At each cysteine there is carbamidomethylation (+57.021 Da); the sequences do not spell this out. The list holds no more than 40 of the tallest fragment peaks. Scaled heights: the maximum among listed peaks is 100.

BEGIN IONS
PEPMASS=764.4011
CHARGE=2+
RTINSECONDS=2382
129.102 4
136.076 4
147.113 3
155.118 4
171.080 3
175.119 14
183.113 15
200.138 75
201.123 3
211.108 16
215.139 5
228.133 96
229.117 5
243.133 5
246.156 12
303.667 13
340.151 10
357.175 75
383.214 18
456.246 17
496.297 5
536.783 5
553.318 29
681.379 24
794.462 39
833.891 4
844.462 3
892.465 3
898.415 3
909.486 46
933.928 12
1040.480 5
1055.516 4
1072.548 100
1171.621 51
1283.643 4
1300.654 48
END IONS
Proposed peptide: NLEVYDLQGLHAR (0.99)
Mods: none; Molecular formula: C67H106N20O21; Calculated mass: 1526.7841 Da; Precursor error: +2.3 ppm; Bond coverage: 11 of 12; Residues whose order the peaks leave open: N1-L2
What each peak is: imm(Y) 136.076, y1 175.119, a2 200.138, int EV-28 201.123, b2-17 211.108, int LE-28 215.139, b2 228.133, int EV 229.117, int LE 243.133, y2 246.156, b3-17 340.151, b3 357.175, y3 383.214, b4 456.246, y4 496.297, y9^2 536.783, y5 553.318, y6 681.379, y7 794.462, y8-17 892.465, y8 909.486, y9-17 1055.516, y9 1072.548, y10 1171.621, y11-17 1283.643, y11 1300.654

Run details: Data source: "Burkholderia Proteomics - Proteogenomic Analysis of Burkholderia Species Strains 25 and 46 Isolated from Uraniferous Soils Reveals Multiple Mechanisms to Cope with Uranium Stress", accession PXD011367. The sample derives from Burkholderia sp. H5.7(2011). Experimental condition: strain: SRS-46; genome: SAMN08567954; material: cells; treatment: uranyl nitrate; dose: 1000 µM uranium; time: 1 day; medium: 4 M medium with 0.04% yeast extract. Protease: trypsin. Instrument: Q Exactive.